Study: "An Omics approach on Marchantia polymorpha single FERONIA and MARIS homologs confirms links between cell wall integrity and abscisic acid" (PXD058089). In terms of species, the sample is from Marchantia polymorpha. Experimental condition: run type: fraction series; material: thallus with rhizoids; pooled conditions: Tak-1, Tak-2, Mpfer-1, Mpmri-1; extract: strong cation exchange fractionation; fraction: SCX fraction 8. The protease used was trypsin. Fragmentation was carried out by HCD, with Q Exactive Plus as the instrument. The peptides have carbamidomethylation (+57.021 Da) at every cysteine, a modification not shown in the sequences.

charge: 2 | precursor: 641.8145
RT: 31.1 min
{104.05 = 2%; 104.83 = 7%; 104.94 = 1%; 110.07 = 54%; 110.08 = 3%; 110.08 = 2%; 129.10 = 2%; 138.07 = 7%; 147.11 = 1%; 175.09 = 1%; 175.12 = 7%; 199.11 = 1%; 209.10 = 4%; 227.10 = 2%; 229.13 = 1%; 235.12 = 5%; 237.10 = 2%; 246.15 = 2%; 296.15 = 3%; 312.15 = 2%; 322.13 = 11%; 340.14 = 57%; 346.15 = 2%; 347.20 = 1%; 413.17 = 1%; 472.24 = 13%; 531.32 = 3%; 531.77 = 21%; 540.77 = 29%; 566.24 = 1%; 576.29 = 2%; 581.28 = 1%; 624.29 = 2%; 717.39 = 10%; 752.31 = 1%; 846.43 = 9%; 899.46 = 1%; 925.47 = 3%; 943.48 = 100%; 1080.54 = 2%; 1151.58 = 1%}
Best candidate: MAHPEGELATAR - confident, 99%
Modifications: none | Theoretical neutral mass: 1281.6136 Da | Share of listed intensity explained: 91% | Observed mass: 1281.614 Da
Peak identities:
| m/z | ion |
|---|---|
| 104.05 | imm M |
| 110.07 | imm H |
| 175.09 | a2 |
| 175.12 | y1 |
| 199.11 | internal-PE-28 |
| 209.10 | internal-AH |
| 227.10 | internal-PE |
| 229.13 | y2-17 |
| 235.12 | internal-HP |
| 246.15 | y2 |
| 312.15 | a3 |
| 322.13 | b3-18 |
| 340.14 | b3 |
| 347.20 | y3 |
| 413.17 | internal-PEGE |
| 472.24 | y9(2+) |
| 531.32 | y5 |
| 531.77 | y10-18(2+) |
| 540.77 | y10(2+) |
| 566.24 | b5 |
| 576.29 | y11(2+) |
| 717.39 | y7 |
| 752.31 | b7 |
| 846.43 | y8 |
| 925.47 | y9-18 |
| 943.48 | y9 |
| 1080.54 | y10 |
| 1151.58 | y11 |